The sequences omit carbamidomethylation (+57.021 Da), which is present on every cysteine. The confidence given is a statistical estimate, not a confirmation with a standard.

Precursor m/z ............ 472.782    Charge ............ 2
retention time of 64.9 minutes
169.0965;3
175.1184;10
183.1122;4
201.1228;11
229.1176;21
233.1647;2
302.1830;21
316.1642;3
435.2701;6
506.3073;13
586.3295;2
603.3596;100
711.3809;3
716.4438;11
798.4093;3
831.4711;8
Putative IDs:
* LDIPAFLR (secure, 99%)
Modified residues: none
Molecular formula: C45H73N11O11
Bonds covered: 6 of 7
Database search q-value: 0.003
Fragment matches:
175.1184  y1
435.2701  y3
506.3073  y4
603.3596  y5
302.1830  y5^2
716.4438  y6
831.4711  y7
229.1176  b2
586.3295  y5-NH3
201.1228  a2
169.0965  int PA
316.1642  int PAF

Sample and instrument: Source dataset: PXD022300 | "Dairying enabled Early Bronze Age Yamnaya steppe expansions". The sample: organism: Homo sapiens; material: dental calculus (ancient). Protease for the digest: trypsin. Data acquired on Q Exactive HF.